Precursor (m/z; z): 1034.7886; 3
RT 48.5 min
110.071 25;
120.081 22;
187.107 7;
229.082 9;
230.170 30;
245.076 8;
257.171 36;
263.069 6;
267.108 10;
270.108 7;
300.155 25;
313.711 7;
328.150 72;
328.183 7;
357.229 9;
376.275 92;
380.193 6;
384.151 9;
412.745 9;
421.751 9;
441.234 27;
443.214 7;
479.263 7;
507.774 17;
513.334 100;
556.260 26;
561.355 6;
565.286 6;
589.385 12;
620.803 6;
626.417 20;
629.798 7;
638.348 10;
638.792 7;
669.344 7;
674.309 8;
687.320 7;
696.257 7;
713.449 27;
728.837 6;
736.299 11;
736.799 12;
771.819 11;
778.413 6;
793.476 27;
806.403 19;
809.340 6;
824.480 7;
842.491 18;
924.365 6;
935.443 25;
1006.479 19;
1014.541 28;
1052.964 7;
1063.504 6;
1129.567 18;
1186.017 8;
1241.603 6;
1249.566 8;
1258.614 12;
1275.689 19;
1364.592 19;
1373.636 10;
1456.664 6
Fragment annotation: 110.071 Imm-H, 120.081 Imm-F, 229.082 b2, 230.170 cleaved tag, 245.076 int(ED), 257.171 y2(2+), 263.069 int(M[Oxidation]D), 267.108 int(HE), 300.155 a3, 313.711 y3(2+), 328.150 b3, 357.229 y4(2+), 376.275 y1, 380.193 int(LHE), 412.745 y5-H2O(2+), 421.751 y5(2+), 441.234 b4, 443.214 int(DVLD), 479.263 y6(2+), 507.774 y7(2+), 513.334 y2, 556.260 b5, 565.286 y8(2+), 620.803 y9-H2O(2+), 626.417 y3, 669.344 b6, 687.320 y10(2+), 713.449 y4, 778.413 a7, 806.403 b7, 824.480 y5-H2O, 842.491 y5, 935.443 b8, 1006.479 b9, 1014.541 y7, 1063.504 b10, 1129.567 y8, 1249.566 b12, 1258.614 y9, 1364.592 b13, 1373.636 y10, 1456.664 y11-CH4SO
Proposed peptide: [Acetyl]-ADVLDLHEAGGEDFAM[Oxidation]DEDGDESIHK[TMT6plex]
ID confidence: 0.99
Error: -5.5 ppm; Backbone bonds with an ion: 21 of 25; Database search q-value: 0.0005; Species: Homo sapiens; Measured neutral mass: 3101.344 Da

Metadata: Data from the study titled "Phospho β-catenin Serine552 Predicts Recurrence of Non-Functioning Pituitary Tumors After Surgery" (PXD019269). Species: Homo sapiens. Phosphoproteomic comparison of non-functioning pituitary neuroendocrine tumours grouped as non-invasive/non-recurrent, invasive and recurrent, aiming to find phosphorylation markers of recurrence after surgery. Tumour lysates were pooled per subgroup, TMT 4-plex labelled, combined, fractionated into 12 fractions and each fraction run in duplicate. Protein digestion was performed with trypsin. The mass spectrometer used was LTQ Orbitrap, with HCD as the fragmentation method.